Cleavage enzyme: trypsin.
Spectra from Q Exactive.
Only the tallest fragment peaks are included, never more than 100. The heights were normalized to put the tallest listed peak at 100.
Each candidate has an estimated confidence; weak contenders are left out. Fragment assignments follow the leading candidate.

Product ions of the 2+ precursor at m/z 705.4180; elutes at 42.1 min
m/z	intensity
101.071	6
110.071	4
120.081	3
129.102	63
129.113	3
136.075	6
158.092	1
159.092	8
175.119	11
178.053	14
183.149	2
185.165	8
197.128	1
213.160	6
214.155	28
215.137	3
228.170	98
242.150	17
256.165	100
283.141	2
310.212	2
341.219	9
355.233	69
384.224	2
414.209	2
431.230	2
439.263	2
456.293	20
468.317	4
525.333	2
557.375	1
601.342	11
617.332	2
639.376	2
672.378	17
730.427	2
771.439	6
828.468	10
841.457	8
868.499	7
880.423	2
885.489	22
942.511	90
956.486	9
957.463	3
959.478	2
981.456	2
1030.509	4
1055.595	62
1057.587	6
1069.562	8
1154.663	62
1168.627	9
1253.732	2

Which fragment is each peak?
a1 129.102
imm(R) 129.113
y1-NH3 158.092
y1 175.119
internal VI-CO 185.165
internal VI 213.160
a2 228.170
internal AGL 242.150
b2 256.165
internal VAGL 341.219
b3 355.233
y4-NH3 414.209
b4 468.317
y6 601.342
b7 639.376
y7 672.378
y8 771.439
y9 828.468
y10 885.489
y11 942.511
y12 1055.595
y13 1154.663
y14 1253.732

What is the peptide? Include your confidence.
[Carbamidomethyl]-VVVIGGGVAGLNAAR
Estimated confidence: 85%

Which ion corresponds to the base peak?
m/z 256.165 is b2: the first 2 residues (VV), charge 1+.

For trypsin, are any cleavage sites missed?
No missed cleavages.

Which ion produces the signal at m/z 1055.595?
Ion: y12. m/z: 1055.595. Corresponds to the last 12 residues (IGGGVAGLNAAR), charge 1+.